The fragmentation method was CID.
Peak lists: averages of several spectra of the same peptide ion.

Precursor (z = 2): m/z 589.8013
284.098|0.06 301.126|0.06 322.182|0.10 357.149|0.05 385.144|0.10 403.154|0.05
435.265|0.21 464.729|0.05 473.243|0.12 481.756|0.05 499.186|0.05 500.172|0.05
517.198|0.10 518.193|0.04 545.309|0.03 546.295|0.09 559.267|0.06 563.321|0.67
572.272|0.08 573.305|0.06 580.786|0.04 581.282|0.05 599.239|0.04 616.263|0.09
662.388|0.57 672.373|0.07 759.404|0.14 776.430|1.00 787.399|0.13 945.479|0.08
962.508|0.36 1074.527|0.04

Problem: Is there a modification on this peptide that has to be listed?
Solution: None to report.

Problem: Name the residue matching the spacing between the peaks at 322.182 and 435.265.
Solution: Peak-to-peak difference 113.083; matches leucine or isoleucine (L/I), residue mass 113.084.

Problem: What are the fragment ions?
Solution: 322.182 [y2 +FR], 435.265 [y3 +L], 563.321 [y4 +Q], 662.388 [y5 +V], 776.430 [y6 +N], 962.508 [y7 +W], 481.756 [y7^2], 403.154 [b3 +DTW], 517.198 [b4 +N], 616.263 [b5 +V], 545.309 [y4-H2O], 546.295 [y4-NH3], 759.404 [y6-NH3], 945.479 [y7-NH3], 473.243 [y7-NH3^2], 385.144 [b3-H2O], 499.186 [b4-H2O], 500.172 [b4-NH3], 599.239 [b5-NH3], 580.786 [parent-H2O^2], 581.282 [parent-NH3^2], 301.126 [int WN], 518.193 [b4+i]

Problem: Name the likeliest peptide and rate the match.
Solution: DTWNVQLFR
Estimated probability: 99%

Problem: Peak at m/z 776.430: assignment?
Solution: m/z 776.430 corresponds to y6, i.e. the last 6 residues (NVQLFR), charge 1+.

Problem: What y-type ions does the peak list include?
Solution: y2, y3, y4, y5, y6 and y7.

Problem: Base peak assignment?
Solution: mz=776.430; ion=y6; description=the last 6 residues (NVQLFR), charge 1+